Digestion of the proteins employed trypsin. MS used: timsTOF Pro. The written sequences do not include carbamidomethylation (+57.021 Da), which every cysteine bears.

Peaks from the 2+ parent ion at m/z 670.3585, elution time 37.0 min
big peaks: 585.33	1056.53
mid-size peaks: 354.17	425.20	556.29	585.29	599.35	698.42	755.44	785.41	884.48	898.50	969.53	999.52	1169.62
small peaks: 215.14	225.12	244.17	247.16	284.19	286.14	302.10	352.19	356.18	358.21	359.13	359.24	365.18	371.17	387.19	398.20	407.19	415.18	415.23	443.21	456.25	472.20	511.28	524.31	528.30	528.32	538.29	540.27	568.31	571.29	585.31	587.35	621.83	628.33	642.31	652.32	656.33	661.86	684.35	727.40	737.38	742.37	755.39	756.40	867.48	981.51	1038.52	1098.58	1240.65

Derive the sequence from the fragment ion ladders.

The precursor appears at m/z 670.3585 with charge 2+; its neutral mass is 1338.702 Da.

Starting from water plus a proton (19.018), the y series reads from the C-terminus:
y ion 359.24: +340.22 = a gap of unknown composition
y ion 585.33: +226.09 = perhaps E + P (order unknown)
y ion 698.42: +113.09 = L/I
y ion 755.44: +57.02 = G
y ion 884.48: +129.04 = E
y ion 999.52: +115.04 = D
y ion 1056.53: +57.01 = G
y ion 1169.62: +113.09 = L/I
y ion 1240.65: +71.03 = A
From: last y ion; to: whole peptide (MH+); difference: 99.06 = V

b series, N-terminal residue first, counted from a proton (1.007):
b ion 456.25: +455.24 = a gap of unknown composition
b ion 585.29: +129.04 = E
b ion 642.31: +57.02 = G
b ion 755.39: +113.08 = L/I

That gives VALGDEGL[gap 226.09][gap 340.22]; these steps do not settle the rest. Each L may be isoleucine.

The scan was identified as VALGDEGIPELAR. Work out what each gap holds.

226.09 Da is PE, whose residues add up to 226.095.
340.22 Da is LAR, whose residues add up to 340.222.
The whole peptide comes to 1338.714 Da, against 1338.702 measured.

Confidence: 0.90
Fragment annotation:
mz,ion
585.33,y5
1056.53,y10
755.44,y7
884.48,y8
585.29,b6
1169.62,y11
999.52,y9
698.42,y6
642.31,b7
568.31,y5-NH3
585.31,y11++
456.25,b5
359.24,y3
302.10,internal-GDE
415.18,internal-LGDE
1038.52,y10-H2O
755.39,b8
661.86,parent-NH3++
737.38,b8-H2O
1240.65,y12
727.40,a8
981.51,y9-H2O
Apparently also in the isolation window: ELEALDAALGNPK/2 at m/z 670.86, with y2 244.17, y3 358.21, y4 415.23, b4 443.21, y5 528.32, y6 599.35, b7 742.37, y8 785.41, y9 898.50, y10 969.53, y11 1098.58